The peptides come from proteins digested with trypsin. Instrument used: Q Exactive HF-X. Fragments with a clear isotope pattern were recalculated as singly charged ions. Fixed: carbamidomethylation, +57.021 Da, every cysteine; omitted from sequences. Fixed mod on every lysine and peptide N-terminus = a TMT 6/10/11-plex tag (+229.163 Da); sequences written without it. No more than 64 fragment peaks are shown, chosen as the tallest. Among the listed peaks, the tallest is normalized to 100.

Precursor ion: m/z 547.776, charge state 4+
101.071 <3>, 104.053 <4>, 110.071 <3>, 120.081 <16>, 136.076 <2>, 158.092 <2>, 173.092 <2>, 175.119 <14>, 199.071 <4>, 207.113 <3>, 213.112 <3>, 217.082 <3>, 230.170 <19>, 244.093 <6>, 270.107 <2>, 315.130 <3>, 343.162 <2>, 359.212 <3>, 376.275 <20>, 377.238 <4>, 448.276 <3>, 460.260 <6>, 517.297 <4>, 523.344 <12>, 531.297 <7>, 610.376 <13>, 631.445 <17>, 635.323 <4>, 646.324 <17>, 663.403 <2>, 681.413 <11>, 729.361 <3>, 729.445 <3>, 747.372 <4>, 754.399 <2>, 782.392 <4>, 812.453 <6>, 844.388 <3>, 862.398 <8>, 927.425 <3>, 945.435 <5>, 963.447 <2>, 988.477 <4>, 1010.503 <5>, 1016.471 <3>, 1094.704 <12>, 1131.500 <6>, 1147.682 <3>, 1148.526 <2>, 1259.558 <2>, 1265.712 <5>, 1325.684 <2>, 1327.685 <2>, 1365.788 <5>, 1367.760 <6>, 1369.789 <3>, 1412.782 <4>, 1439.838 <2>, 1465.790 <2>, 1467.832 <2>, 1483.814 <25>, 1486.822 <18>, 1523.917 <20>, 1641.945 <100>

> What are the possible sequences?
ETADTDTADQVMASFK (prob. 0.99)

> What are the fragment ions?
immonium Q 101.071 | immonium M 104.053 | immonium F 120.081 | tag ion 230.170 | int. ADQ 315.130 | int. DQV 343.162 | b1 359.212 | y1 376.275 | b2 460.260 | y2 523.344 | b3 531.297 | y3 610.376 | b4 646.324 | y4-18 663.403 | y4 681.413 | b5-18 729.361 | b5 747.372 | y5 812.453 | b6-18 844.388 | b6 862.398 | b7-18 945.435 | b7 963.447 | b8-18 1016.471 | b9-18 1131.500 | b10-18 1259.558

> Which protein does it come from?
Alpha-actinin-1 (ACTN1, P12814), residues 819 to 834.

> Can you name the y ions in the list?
y1, y2, y3, y4 and y5.